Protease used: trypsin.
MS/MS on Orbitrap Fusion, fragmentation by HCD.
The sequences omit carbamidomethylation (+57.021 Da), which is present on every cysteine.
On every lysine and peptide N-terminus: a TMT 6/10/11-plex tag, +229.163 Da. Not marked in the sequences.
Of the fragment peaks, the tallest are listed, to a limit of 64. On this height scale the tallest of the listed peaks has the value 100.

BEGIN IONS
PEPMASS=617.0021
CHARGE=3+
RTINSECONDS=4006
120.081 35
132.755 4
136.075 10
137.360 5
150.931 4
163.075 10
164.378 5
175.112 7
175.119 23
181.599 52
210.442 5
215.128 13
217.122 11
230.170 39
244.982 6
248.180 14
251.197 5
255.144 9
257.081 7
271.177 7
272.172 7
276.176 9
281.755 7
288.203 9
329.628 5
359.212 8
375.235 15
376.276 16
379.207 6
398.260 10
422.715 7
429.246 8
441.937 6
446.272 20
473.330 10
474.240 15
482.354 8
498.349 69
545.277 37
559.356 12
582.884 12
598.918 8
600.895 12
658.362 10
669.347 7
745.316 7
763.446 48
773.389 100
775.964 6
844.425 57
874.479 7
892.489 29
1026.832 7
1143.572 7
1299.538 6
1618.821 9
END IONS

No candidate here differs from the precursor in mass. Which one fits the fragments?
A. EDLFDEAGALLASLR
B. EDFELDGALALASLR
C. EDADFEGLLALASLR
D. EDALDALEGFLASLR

D: EDALDALEGFLASLR.

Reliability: high, 99%
Interpreted peaks: 120.081 (Imm-F) | 175.119 (y1) | 215.128 (y4-NH3^2+) | 230.170 (tag ion) | 271.177 (y2-NH3) | 288.203 (y2) | 359.212 (b1) | 375.235 (y3) | 429.246 (y4-NH3) | 446.272 (y4) | 474.240 (b2) | 545.277 (b3) | 559.356 (y5) | 658.362 (b4) | 763.446 (y7) | 773.389 (b5) | 844.425 (b6) | 874.479 (y8-H2O) | 892.489 (y8) | 1143.572 (b9)